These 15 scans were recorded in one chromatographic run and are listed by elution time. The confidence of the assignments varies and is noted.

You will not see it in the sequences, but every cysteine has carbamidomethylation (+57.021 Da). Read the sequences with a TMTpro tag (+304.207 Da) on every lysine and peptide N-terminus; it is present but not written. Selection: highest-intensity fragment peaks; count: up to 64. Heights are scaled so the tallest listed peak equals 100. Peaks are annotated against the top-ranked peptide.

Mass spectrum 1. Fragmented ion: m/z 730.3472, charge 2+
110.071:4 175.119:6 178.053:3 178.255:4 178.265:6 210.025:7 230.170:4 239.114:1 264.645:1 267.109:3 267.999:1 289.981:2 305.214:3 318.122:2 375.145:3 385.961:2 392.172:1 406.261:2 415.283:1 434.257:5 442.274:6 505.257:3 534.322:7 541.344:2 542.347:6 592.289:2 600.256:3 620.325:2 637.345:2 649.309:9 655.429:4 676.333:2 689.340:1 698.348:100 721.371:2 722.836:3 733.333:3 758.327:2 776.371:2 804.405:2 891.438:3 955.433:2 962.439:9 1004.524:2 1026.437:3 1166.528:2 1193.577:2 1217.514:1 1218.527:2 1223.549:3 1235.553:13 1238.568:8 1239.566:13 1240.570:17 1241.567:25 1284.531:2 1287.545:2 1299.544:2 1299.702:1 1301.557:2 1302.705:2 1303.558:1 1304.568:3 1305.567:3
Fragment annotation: 175.119 [y1], 305.214 [tag ion], 318.122 [y2-NH3], 375.145 [y3-NH3], 392.172 [y3], 406.261 [a1], 434.257 [b1], 505.257 [y4], 592.289 [y5], 620.325 [b3], 698.348 [parent-CH4SO^2], 721.371 [b4], 776.371 [y7-CH4SO], 804.405 [b5-CH4SO], 891.438 [b6-CH4SO], 955.433 [b6], 962.439 [y9-CH4SO], 1004.524 [b7-CH4SO], 1026.437 [y9]
Top hit: EGETM[Oxidation]SLGCR [90%]

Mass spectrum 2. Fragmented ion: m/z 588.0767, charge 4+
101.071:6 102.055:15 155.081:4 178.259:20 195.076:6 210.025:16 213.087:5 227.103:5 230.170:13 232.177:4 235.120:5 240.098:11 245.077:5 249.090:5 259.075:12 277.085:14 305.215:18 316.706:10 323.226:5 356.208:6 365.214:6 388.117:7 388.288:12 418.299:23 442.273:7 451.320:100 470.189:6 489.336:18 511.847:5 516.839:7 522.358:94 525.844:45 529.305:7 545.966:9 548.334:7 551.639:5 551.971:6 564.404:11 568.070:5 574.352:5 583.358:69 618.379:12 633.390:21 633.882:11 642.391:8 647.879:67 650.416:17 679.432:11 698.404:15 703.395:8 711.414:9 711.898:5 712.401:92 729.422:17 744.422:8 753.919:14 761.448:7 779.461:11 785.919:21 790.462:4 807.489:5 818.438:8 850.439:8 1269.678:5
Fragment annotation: 101.071 [Imm-Q], 102.055 [Imm-E], 245.077 [int DE], 249.090 [int EM[Oxidation]-CO], 259.075 [int EM[Oxidation]-H2O], 277.085 [int EM[Oxidation]], 305.215 [tag ion], 418.299 [b1], 451.320 [y1], 489.336 [b2], 516.839 [b4-H2O^2], 522.358 [y2], 525.844 [b4^2], 548.334 [int KD], 574.352 [b5-H2O^2], 583.358 [b5^2], 618.379 [b3], 633.390 [y3-NH3], 647.879 [b6^2], 650.416 [y3], 703.395 [b7-H2O^2], 712.401 [b7^2], 761.448 [y4-H2O], 779.461 [y4], 785.919 [b8^2], 850.439 [b9^2]
Top hit: LAEKDEEM[Oxidation]EQAK [99%]
Apparently also in the isolation window: HSLSPEQDIK/3 at m/z 588.01, with 529.305 [b2], 564.404 [y2], 642.391 [b3], 679.432 [y3], 729.422 [b4], 807.489 [y4]

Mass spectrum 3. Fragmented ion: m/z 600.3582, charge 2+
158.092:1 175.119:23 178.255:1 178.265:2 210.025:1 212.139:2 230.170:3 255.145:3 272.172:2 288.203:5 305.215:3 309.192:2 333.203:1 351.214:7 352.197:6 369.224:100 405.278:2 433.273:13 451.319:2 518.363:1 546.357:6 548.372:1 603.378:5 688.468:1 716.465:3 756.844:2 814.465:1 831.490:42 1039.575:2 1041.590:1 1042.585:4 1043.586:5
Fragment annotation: 158.092 [y1-NH3], 175.119 [y1], 255.145 [y2-NH3], 272.172 [y2], 305.215 [tag ion], 351.214 [y3-H2O], 352.197 [y3-NH3], 369.224 [y3], 405.278 [a1], 433.273 [b1], 518.363 [a2], 546.357 [b2], 603.378 [b3], 688.468 [a4], 716.465 [b4], 814.465 [b5-NH3], 831.490 [b5]
Top hit: QIGIDPPR [99%]

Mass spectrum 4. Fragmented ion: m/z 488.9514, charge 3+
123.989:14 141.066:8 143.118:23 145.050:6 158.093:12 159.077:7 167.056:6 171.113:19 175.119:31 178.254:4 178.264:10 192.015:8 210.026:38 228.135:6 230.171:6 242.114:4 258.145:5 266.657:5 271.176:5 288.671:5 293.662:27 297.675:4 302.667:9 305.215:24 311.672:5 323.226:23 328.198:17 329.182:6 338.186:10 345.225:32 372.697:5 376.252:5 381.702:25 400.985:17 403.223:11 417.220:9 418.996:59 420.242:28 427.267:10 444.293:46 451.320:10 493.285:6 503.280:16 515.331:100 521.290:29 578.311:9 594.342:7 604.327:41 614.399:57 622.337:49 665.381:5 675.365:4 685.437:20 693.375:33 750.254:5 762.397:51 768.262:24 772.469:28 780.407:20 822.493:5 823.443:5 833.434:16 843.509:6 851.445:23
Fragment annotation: 141.066 [int AS-H2O], 143.118 [int AV-CO], 158.093 [y1-NH3], 159.077 [int AS], 171.113 [int AV], 175.119 [y1], 228.135 [int AVG], 258.145 [int SAV], 271.176 [y2-NH3], 305.215 [tag ion], 328.198 [y3-NH3], 329.182 [int ASAV], 345.225 [y3], 420.242 [b1], 427.267 [y4-NH3], 444.293 [y4], 503.280 [b2-H2O], 515.331 [y5], 521.290 [b2], 594.342 [a3], 604.327 [b3-H2O], 614.399 [y6], 622.337 [b3], 665.381 [a4], 675.365 [b4-H2O], 685.437 [y7], 693.375 [b4], 762.397 [b5-H2O], 772.469 [y8], 780.407 [b5], 833.434 [b6-H2O], 843.509 [y9], 851.445 [b6]
Top hit: DTTASAVAVGLR [99%]

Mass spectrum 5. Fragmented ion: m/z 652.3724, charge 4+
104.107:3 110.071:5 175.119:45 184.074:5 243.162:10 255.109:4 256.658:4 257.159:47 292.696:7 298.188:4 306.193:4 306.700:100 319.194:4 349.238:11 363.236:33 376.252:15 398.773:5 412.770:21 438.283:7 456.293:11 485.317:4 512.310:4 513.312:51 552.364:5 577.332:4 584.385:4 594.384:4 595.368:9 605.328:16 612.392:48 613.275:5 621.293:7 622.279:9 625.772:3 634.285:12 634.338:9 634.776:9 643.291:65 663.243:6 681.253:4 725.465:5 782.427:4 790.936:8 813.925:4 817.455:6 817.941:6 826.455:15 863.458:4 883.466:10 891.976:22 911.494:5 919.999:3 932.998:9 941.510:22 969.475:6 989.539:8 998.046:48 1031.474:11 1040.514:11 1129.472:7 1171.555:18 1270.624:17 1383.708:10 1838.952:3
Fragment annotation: 110.071 [Imm-H], 175.119 [y1], 257.159 [b2^2], 298.188 [y5-NH3^2], 306.700 [y5^2], 363.236 [b4^2], 376.252 [b1], 412.770 [b5^2], 438.283 [int PALR], 485.317 [a2], 513.312 [b2], 584.385 [a3], 595.368 [y5-NH3], 612.392 [y5], 725.465 [b4], 782.427 [y14-NH3^2], 790.936 [y14^2], 817.455 [y15-H2O^2], 817.941 [y15-NH3^2], 826.455 [y15^2], 883.466 [y16-NH3^2], 891.976 [y16^2], 932.998 [y17-NH3^2], 941.510 [y17^2], 989.539 [b16-NH3^2], 998.046 [b16^2]
Top hit: AHVIVMAATNRPNSIDPALRR [90%]

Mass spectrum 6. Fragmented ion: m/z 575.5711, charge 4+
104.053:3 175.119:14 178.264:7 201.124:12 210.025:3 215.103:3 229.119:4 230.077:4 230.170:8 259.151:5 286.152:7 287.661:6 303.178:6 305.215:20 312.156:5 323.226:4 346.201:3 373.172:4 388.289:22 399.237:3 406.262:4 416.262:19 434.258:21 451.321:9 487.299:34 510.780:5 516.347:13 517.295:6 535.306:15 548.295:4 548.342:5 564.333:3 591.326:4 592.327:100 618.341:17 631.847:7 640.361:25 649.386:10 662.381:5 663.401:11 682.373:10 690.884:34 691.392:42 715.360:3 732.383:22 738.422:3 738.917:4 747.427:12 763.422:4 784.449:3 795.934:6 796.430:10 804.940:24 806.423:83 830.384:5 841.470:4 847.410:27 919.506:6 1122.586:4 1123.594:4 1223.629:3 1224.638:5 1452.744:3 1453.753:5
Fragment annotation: 104.053 [Imm-M], 175.119 [y1], 201.124 [int DL-CO], 215.103 [int VD], 229.119 [int DL], 230.077 [int DN], 286.152 [y2-NH3], 303.178 [y2], 305.215 [tag ion], 373.172 [int TGVD], 399.237 [y3-NH3], 406.262 [a1], 416.262 [y3], 434.258 [b1], 487.299 [y4], 517.295 [b2-H2O], 535.306 [b2], 564.333 [a3], 592.327 [b3], 618.341 [y5], 631.847 [y8-NH3^2], 640.361 [y8^2], 649.386 [int TKD], 662.381 [int KDN], 663.401 [a4], 682.373 [y9-NH3^2], 690.884 [y9^2], 691.392 [b4], 715.360 [y6-NH3], 732.383 [y6], 738.422 [y10-H2O^2], 738.917 [y10-NH3^2], 747.427 [y10^2], 784.449 [b9^2], 795.934 [y11-H2O^2], 796.430 [y11-NH3^2], 804.940 [y11^2], 806.423 [b5], 830.384 [y7-NH3], 841.470 [b10^2], 847.410 [y7], 919.506 [b6]
Top hit: ETGVDLTKDNMALQR [99%]

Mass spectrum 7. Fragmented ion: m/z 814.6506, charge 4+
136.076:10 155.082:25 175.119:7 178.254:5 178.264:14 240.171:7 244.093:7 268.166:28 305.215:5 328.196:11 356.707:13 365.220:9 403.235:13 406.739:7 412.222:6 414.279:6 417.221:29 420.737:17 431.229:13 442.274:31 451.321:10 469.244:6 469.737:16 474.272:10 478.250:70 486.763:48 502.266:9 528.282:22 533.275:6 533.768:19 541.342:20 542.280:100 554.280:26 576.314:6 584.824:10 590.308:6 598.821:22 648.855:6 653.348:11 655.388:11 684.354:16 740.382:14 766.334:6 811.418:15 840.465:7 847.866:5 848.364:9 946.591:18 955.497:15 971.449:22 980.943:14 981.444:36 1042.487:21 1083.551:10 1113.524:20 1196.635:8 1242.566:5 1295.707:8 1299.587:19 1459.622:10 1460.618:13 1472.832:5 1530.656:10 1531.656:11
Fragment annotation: 136.076 [Imm-Y], 155.082 [int PG], 175.119 [y1], 244.093 [int QD], 268.166 [int PGL], 305.215 [tag ion], 328.196 [b3^2], 356.707 [b4^2], 412.222 [b5-NH3^2], 414.279 [a1], 417.221 [y4], 420.737 [b5^2], 431.229 [int PGLY], 442.274 [b1], 469.244 [b6-H2O^2], 469.737 [b6-NH3^2], 478.250 [b6^2], 502.266 [int PGLYA], 533.275 [b7-H2O^2], 533.768 [b7-NH3^2], 541.342 [b2], 542.280 [b7^2], 554.280 [y5], 590.308 [b8-NH3^2], 598.821 [b8^2], 653.348 [y6], 655.388 [b3], 740.382 [y7], 811.418 [y8], 840.465 [b5], 955.497 [b6], 971.449 [y9], 980.943 [y19^2], 1042.487 [y10], 1083.551 [b7], 1113.524 [y11], 1196.635 [b8], 1242.566 [y12], 1295.707 [b9], 1299.587 [y13], 1459.622 [y14], 1460.618 [y14 isotope], 1530.656 [y15], 1531.656 [y15 isotope]
Top hit: HVNGQDQIVPGLYACGEAACASVHGANR [99%]

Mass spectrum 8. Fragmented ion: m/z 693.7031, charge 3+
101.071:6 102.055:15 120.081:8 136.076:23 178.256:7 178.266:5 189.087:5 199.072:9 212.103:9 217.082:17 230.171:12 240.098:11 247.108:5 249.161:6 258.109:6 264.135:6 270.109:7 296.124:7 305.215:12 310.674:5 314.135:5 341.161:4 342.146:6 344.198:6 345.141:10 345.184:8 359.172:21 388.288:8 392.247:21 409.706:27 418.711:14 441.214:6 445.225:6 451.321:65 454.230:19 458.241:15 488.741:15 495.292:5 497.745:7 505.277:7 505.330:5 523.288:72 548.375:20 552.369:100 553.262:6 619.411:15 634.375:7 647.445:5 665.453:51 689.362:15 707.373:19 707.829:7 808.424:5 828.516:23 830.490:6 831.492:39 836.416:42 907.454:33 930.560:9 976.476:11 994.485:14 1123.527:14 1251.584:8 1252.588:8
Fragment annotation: 101.071 [Imm-Q], 102.055 [Imm-E], 136.076 [Imm-Y], 189.087 [int SE-CO], 199.072 [int SE-H2O], 217.082 [int SE], 240.098 [int EQ-H2O], 258.109 [int EQ], 296.124 [int PSE-H2O], 305.215 [tag ion], 314.135 [int PSE], 345.141 [int SEQ], 392.247 [b1], 451.321 [y1], 495.292 [a2], 505.277 [b2-H2O], 523.288 [b2], 552.369 [y2], 647.445 [y3-H2O], 665.453 [y3], 689.362 [b4-H2O], 707.373 [b4], 808.424 [a5], 828.516 [y4], 836.416 [b5], 907.454 [b6], 976.476 [b7-H2O], 994.485 [b7], 1123.527 [b8], 1251.584 [b9], 1252.588 [b9 isotope]
Top hit: SMPSEASEQYLTK [99%]

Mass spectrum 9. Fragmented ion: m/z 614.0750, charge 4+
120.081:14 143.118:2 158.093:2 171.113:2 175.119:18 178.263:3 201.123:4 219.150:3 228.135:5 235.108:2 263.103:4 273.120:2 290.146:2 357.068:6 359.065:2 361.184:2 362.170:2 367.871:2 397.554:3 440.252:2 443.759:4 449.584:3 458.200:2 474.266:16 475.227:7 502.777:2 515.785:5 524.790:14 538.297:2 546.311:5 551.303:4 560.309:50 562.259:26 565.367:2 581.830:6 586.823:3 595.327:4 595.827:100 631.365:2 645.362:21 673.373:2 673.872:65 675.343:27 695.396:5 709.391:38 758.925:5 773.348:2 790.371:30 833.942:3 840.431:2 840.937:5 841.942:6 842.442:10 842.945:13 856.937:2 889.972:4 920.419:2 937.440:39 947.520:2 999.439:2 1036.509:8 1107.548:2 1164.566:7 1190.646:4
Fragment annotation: 120.081 [Imm-F], 143.118 [int AV-CO], 158.093 [y1-NH3], 171.113 [int AV], 175.119 [y1], 201.123 [int IS], 228.135 [int AVG], 235.108 [int FD-CO], 263.103 [int FD], 273.120 [y2-NH3], 290.146 [y2], 361.184 [y3], 362.170 [int VFD], 458.200 [y4-NH3], 474.266 [b7^2], 475.227 [y4], 515.785 [b8-H2O^2], 524.790 [b8^2], 551.303 [b9-H2O^2], 560.309 [b9^2], 562.259 [y5], 586.823 [b10-H2O^2], 595.827 [b10^2], 645.362 [b11^2], 673.872 [b12^2], 675.343 [y6], 709.391 [b13^2], 758.925 [b14^2], 773.348 [y7-NH3], 790.371 [y7], 889.972 [b16^2], 920.419 [y8-NH3], 937.440 [y8], 947.520 [b7], 1036.509 [y9], 1107.548 [y10], 1164.566 [y11], 1190.646 [b10]
Top hit: RGTGGVDTAAVGAVFDISNADR [99%]

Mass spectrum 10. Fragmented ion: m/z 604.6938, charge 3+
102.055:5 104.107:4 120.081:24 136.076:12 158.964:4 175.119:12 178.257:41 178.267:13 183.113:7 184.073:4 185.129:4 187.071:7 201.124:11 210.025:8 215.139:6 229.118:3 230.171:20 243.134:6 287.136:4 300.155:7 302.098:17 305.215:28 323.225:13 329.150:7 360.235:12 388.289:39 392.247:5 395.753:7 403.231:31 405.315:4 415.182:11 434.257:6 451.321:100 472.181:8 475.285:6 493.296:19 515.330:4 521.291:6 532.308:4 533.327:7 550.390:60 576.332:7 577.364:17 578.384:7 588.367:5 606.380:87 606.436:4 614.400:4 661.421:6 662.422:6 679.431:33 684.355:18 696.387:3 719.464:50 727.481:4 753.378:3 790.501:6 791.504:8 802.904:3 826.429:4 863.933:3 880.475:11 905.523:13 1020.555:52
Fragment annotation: 102.055 [Imm-E], 185.129 [int LA], 187.071 [int AD], 201.124 [int DL-CO], 215.139 [int TL], 229.118 [int DL], 243.134 [int LE], 300.155 [int LAD], 302.098 [int ADD], 305.215 [tag ion], 392.247 [b1], 415.182 [int LADD], 451.321 [y1], 475.285 [b2-H2O], 493.296 [b2], 550.390 [y2], 578.384 [a3], 588.367 [b3-H2O], 606.380 [b3], 661.421 [y3-H2O], 679.431 [y3], 719.464 [b4], 790.501 [b5], 905.523 [b6], 1020.555 [b7]
Top hit: STLLADDLEVK [99%]

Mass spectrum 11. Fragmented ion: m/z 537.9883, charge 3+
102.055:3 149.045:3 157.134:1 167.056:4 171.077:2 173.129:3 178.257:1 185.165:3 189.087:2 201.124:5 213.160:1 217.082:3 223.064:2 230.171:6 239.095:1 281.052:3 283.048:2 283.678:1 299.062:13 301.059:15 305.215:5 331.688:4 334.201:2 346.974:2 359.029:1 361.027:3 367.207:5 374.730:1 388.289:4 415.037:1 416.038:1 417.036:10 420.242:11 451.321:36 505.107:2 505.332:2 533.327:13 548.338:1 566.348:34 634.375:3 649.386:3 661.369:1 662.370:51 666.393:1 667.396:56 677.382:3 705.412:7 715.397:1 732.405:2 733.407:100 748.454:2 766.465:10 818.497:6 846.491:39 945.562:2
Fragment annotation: 102.055 [Imm-E], 173.129 [int VT-CO], 185.165 [int LV-CO], 189.087 [int TD-CO], 201.124 [int VT], 213.160 [int LV], 217.082 [int TD], 283.678 [y2^2], 305.215 [tag ion], 334.201 [y3^2], 374.730 [y4-H2O^2], 420.242 [b1], 451.321 [y1], 505.332 [a2], 533.327 [b2], 548.338 [y2-H2O], 566.348 [y2], 634.375 [a3], 649.386 [y3-H2O], 662.370 [b3], 667.396 [y3], 705.412 [a4], 715.397 [b4-H2O], 733.407 [b4], 748.454 [y4-H2O], 766.465 [y4], 818.497 [a5], 846.491 [b5], 945.562 [b6]
Top hit: DLEALVTDK [99%]

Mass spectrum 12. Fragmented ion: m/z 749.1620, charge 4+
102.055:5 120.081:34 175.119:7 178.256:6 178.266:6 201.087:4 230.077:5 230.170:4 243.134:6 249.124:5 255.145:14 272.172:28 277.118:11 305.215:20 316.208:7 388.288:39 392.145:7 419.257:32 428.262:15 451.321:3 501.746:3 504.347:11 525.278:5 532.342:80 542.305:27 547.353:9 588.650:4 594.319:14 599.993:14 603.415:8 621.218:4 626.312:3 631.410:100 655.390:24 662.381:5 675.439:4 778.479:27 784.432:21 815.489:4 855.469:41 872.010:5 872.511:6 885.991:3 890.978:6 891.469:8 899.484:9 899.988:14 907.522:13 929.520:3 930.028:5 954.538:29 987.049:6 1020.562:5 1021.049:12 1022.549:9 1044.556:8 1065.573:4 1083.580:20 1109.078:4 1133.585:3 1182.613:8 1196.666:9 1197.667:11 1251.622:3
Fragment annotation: 102.055 [Imm-E], 120.081 [Imm-F], 175.119 [y1], 201.087 [int AE], 230.077 [int DN], 243.134 [int LE], 249.124 [int FE-CO], 255.145 [y2-NH3], 272.172 [y2], 277.118 [int FE], 305.215 [tag ion], 392.145 [int FED], 419.257 [b1], 428.262 [y4], 504.347 [a2], 525.278 [y5-NH3], 532.342 [b2], 542.305 [y5], 547.353 [int NK], 603.415 [a3], 631.410 [b3], 655.390 [y6], 662.381 [int DNK], 675.439 [int KLE], 778.479 [b4], 784.432 [y7], 855.469 [y8], 872.010 [y13^2], 872.511 [y13^2 isotope], 890.978 [b10-NH3^2], 899.484 [b10^2], 899.988 [b10^2 isotope], 907.522 [b5], 929.520 [y14^2], 930.028 [y14^2 isotope], 954.538 [y9], 1022.549 [b6], 1065.573 [y10-H2O], 1083.580 [y10], 1196.666 [y11], 1197.667 [y11 isotope], 1251.622 [b8]
Top hit: NLVFEDNDNKLEVAELNGVPR [99%]

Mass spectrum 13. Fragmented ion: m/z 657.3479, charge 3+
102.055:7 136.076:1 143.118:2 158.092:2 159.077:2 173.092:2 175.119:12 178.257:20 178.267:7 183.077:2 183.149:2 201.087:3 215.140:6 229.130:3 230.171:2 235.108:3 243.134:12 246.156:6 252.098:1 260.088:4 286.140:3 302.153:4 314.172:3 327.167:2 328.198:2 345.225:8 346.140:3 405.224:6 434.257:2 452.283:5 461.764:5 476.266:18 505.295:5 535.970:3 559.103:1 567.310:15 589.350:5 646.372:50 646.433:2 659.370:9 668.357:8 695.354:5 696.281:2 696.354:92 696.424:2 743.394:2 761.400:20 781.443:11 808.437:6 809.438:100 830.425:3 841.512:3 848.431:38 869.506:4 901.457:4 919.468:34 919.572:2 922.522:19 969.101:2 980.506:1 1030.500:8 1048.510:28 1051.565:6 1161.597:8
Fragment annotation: 102.055 [Imm-E], 158.092 [y1-NH3], 159.077 [int AS], 173.092 [int EA-CO], 175.119 [y1], 183.077 [int EA-H2O], 201.087 [int EA], 215.140 [int EI-CO], 229.130 [y2-NH3], 243.134 [int EI], 246.156 [y2], 260.088 [int SDG], 286.140 [int DGI], 302.153 [int GIM], 314.172 [int LEA], 328.198 [y3-NH3], 345.225 [y3], 452.283 [b1], 476.266 [y4], 567.310 [b2], 589.350 [y5], 646.372 [y6], 668.357 [a3], 696.354 [b3], 743.394 [y7-H2O], 761.400 [y7], 781.443 [a4], 809.438 [b4], 830.425 [y8-H2O], 848.431 [y8], 901.457 [y9-H2O], 919.468 [y9], 922.522 [b5], 1030.500 [y10-H2O], 1048.510 [y10], 1051.565 [b6], 1161.597 [y11]
Top hit: FDEILEASDGIMVAR [99%]

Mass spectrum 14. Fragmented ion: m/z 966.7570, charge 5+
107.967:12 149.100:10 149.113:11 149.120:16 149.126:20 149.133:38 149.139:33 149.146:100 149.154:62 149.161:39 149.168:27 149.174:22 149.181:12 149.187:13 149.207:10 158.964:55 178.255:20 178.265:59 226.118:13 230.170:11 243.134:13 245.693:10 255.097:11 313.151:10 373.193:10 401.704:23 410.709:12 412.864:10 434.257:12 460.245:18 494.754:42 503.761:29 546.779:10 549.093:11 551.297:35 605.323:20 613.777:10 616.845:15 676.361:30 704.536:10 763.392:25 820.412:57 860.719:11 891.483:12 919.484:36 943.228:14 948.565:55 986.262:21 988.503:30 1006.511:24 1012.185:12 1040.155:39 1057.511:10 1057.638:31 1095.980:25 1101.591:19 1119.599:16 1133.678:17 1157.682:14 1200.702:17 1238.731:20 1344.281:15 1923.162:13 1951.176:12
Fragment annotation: 434.257 [b1], 605.323 [b3], 676.361 [b4], 763.392 [b5], 820.412 [b6], 891.483 [a7], 919.484 [b7], 988.503 [b8-H2O], 1006.511 [b8], 1101.591 [b9-H2O], 1119.599 [b9]
Top hit: EGNASGVSLLEALDTILPPTRPTDKPLRLPLQDVYK [60%] / something else [40%]

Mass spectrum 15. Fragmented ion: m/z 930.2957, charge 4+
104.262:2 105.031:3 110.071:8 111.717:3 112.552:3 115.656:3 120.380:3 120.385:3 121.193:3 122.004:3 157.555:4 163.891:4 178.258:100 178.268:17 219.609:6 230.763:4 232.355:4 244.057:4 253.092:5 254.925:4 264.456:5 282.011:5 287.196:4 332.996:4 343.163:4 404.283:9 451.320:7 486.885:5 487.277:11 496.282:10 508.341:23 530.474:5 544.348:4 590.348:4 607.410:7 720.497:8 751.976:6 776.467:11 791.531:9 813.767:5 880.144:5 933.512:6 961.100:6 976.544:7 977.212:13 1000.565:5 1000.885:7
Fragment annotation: 110.071 [Imm-H], 343.163 [int VEN], 404.283 [b1], 451.320 [y1], 508.341 [y2], 607.410 [y3], 720.497 [y4], 776.467 [b5], 791.531 [y5], 961.100 [y13^2], 976.544 [b22^3]
Top hit: VMGALNTVVENLHDPDKVSSVLALVGK [90%]

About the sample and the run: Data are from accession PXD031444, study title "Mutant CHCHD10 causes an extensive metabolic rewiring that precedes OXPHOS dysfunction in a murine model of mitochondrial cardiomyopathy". The sample comes from Mus musculus. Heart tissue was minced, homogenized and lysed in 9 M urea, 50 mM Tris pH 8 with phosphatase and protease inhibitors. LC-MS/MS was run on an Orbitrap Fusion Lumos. Sample conditions: material: heart. Digestion was done with trypsin. How were the spectra acquired? On Orbitrap Fusion Lumos, using HCD.